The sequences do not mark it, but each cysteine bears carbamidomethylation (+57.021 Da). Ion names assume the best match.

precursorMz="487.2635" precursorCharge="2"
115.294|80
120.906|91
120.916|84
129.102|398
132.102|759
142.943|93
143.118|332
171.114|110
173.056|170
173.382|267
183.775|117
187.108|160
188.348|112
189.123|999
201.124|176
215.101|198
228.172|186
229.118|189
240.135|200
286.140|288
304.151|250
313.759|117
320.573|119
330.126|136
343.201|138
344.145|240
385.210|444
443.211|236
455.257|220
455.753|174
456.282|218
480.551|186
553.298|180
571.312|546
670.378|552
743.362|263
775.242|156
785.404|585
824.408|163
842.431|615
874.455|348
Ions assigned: 132.102 [y1], 189.123 [y2], 304.151 [y3], 874.455 [y8], 228.172 [b2], 343.201 [b3], 456.282 [b4], 571.312 [b5], 670.378 [b6], 785.404 [b7], 842.431 [b8], 171.114 [y2-H2O], 286.140 [y3-H2O], 385.210 [y4-H2O], 553.298 [b5-H2O], 824.408 [b8-H2O], 173.056 [DG internal], 187.108 [DV-CO internal], 201.124 [DL-CO internal], 215.101 [DV internal], 229.118 [DL internal], 344.145 [DLD internal], 443.211 [DLDV internal]
Possible peptides:
* VKDLDVDGL, probability 0.99
Modifications: none; Chemical formula: C42H72N10O16; Calculated monoisotopic mass: 972.5128 Da; Share of listed intensity explained: 71%; Bond coverage: 8 of 8; Protein: Phosphoenolpyruvate carboxykinase [GTP] (pckG, A0A0D8FW99); Location: 528-536; Measured neutral mass: 972.512 Da; Peptide ends: one end was not made by the enzyme; Residues whose order the peaks leave open: none

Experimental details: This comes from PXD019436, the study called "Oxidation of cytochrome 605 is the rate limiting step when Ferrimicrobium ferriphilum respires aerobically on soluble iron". Organism(s): Ferrimicrobium acidiphilum DSM 19497. The sample: strain: DSM 19497; material: cells. Peptides were produced with trypsin as the protease. The fragmentation method was HCD, and the measurements were made on Orbitrap Fusion.